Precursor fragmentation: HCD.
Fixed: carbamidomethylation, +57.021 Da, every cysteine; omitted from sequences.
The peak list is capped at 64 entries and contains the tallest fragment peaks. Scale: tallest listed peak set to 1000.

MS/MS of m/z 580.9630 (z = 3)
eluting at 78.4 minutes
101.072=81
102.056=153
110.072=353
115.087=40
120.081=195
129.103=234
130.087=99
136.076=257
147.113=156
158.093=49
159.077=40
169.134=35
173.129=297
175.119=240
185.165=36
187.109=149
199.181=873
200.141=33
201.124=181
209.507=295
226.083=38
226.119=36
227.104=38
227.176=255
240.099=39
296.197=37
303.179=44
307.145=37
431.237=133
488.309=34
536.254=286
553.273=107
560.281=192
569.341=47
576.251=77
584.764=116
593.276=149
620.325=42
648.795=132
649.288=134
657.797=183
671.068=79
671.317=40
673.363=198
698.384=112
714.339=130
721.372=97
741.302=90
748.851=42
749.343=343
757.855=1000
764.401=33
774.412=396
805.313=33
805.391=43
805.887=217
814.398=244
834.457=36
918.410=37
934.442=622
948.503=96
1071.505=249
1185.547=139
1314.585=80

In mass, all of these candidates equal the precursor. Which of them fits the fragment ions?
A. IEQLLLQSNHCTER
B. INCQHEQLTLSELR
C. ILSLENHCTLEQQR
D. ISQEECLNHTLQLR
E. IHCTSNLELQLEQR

ILSLENHCTLEQQR, listed as C.

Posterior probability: 0.99
Ions assigned:
| m/z | ion |
|---|---|
| 175.119 | y1+ |
| 303.179 | y2+ |
| 431.237 | y3+ |
| 560.281 | y4+ |
| 673.363 | y5+ |
| 774.412 | y6+ |
| 934.442 | y7+ |
| 1071.505 | y8+ |
| 536.254 | y8++ |
| 1185.547 | y9+ |
| 593.276 | y9++ |
| 1314.585 | y10+ |
| 657.797 | y10++ |
| 714.339 | y11++ |
| 757.855 | y12++ |
| 814.398 | y13++ |
| 227.176 | b2+ |
| 158.093 | y1-NH3+ |
| 584.764 | y9-NH3++ |
| 648.795 | y10-H2O++ |
| 649.288 | y10-NH3++ |
| 748.851 | y12-H2O++ |
| 749.343 | y12-NH3++ |
| 805.391 | y13-H2O++ |
| 805.887 | y13-NH3++ |
| 296.197 | b3-H2O+ |
| 199.181 | a2+ |
| 173.129 | LS-CO internal |
| 201.124 | LS internal |
| 101.072 | imm. Q |
| 102.056 | imm. E |
| 110.072 | imm. H |